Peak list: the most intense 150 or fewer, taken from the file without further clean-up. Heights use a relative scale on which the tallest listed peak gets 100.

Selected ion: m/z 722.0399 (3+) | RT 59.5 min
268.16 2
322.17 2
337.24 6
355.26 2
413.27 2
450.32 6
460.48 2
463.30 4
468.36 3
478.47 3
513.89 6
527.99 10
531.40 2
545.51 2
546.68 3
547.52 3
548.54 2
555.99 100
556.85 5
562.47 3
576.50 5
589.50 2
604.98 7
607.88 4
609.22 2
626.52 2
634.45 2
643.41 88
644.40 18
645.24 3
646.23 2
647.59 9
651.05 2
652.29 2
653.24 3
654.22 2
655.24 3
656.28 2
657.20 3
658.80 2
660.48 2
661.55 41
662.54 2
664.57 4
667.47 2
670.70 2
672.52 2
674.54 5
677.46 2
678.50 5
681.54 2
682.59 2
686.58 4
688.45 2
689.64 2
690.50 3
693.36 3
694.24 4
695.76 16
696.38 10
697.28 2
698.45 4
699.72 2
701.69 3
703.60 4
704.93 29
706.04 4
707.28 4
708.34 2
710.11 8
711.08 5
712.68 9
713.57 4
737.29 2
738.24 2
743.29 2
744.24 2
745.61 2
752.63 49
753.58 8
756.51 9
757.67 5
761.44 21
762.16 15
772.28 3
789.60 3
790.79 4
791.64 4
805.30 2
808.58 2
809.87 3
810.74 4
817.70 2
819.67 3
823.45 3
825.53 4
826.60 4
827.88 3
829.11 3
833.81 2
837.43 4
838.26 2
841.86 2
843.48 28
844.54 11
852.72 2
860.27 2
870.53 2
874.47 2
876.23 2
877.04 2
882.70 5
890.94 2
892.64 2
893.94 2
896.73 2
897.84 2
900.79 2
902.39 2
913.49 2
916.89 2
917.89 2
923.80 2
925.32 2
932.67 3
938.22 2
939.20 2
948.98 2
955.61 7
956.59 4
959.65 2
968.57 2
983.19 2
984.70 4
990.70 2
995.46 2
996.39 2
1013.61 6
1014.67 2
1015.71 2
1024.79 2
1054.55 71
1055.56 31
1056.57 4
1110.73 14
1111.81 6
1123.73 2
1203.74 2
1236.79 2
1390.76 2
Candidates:
1. NAEFLHNEVPGISIPEEIR, probability 99%
Modified residues: none
Molecular formula: C96H150N26O31
Share of listed intensity explained: 57%
Bond coverage: 5 of 18
Observed mass: 2163.098 Da
Fragment matches:
ion	m/z
b9^2	527.99
y10^2	555.99
y5	643.41
y5 M+1	644.40
b12^2	661.55
b13^2	704.93
b14-H2O^2	752.63
y6	756.51
y6 M+1	757.67
b14^2	761.44
y7-H2O	825.53
y7	843.48
y7 M+1	844.54
y9	1013.61
y9 M+1	1014.67
b9	1054.55
b9 M+1	1055.56
y10	1110.73
y10 M+1	1111.81

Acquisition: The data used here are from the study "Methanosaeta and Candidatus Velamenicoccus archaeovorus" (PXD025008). Sample conditions: run type: fraction series; organism: Methanosaeta and Candidatus Velamenicoccus archaeovorus (enrichment culture); material: cells; medium: methanogenic medium with limonene as carbon source; extract: 10 000 S pellet (10kS cells); fraction: gel slice 04. The proteins had been digested by trypsin. Measured on LTQ Orbitrap Velos (CID). Low-resolution MS/MS; allow 0.5 m/z on fragment masses.